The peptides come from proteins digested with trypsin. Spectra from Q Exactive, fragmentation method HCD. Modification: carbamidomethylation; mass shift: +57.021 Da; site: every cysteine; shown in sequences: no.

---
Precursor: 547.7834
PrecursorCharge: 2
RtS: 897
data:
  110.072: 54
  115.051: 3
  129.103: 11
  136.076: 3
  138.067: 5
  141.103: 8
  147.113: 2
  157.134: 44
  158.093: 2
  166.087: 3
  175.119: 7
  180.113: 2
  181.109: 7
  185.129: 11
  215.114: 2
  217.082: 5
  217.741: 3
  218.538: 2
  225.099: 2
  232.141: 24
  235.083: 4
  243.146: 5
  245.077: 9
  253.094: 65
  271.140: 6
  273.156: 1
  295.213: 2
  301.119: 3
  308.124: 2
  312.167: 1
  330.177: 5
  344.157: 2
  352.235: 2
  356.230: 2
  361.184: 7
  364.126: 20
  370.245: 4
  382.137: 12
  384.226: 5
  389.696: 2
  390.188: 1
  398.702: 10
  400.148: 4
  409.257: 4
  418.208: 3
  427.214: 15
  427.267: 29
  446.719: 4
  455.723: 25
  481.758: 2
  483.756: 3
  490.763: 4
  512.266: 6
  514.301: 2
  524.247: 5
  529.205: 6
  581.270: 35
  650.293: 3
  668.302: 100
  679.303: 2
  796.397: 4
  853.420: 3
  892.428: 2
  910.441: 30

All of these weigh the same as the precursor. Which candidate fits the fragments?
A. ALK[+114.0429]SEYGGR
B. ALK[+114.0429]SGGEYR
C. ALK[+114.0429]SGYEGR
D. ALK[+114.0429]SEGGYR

The answer is C. Looking at matched b and y ions, we get 10 for A, 10 for B, 12 for C and 9 for D.

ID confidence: firm
Assignments:
* 668.302 = y6
* 157.134 = a2
* 581.270 = y5
* 910.441 = y7
* 427.267 = b3
* 455.723 = y7^2
* 232.141 = y2
* 185.129 = b2
* 175.119 = y1
* 361.184 = y3
* 512.266 = y8^2
* 330.177 = K[+114.0429]S internal
* 524.247 = y4
* 409.257 = b3-H2O
* 446.719 = y7-H2O^2
* 136.076 = imm. Y
* 650.293 = y6-H2O
* 158.093 = y1-NH3
* 892.428 = y7-H2O
* 356.230 = LK[+114.0429] internal
* 514.301 = b4
* 215.114 = y2-NH3
* 308.124 = SGY internal
* 344.157 = y3-NH3
* 312.167 = K[+114.0429]S-H2O internal